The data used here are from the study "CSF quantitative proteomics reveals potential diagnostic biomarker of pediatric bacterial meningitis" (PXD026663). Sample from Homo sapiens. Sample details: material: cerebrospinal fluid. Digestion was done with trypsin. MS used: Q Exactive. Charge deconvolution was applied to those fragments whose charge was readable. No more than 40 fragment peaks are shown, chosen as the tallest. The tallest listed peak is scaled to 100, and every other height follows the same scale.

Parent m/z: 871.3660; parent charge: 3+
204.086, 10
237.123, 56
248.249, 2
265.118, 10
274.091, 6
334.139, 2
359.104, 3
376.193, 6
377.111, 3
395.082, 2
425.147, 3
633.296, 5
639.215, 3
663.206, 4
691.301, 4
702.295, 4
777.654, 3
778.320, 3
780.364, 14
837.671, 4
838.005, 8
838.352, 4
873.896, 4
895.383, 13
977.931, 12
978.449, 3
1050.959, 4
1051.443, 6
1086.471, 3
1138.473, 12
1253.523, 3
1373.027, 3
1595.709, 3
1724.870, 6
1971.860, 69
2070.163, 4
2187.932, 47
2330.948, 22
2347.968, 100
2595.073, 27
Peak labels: a2 (237.123); b2 (265.118); internal C(cam)SE-H2O (359.104); y3 (376.193); internal C(cam)SE (377.111); b3 (425.147); y5 (633.296); y11++ (691.301); y6 (780.364); y7 (895.383); y16-NH3++ (977.931); y17++ (1050.959); y9 (1138.473); y13 (1595.709); y16 (1971.860); y18 (2187.932); y19-NH3 (2330.948); y19 (2347.968)
Leading candidate: TYC(cam)SEPEKVDKDNEDFQESNR with a sodium ion in place of a proton (+21.982 Da); the site is not settled
Match probability: 90%
Protein match: Ceruloplasmin (CP, P00450); Residues: 238-258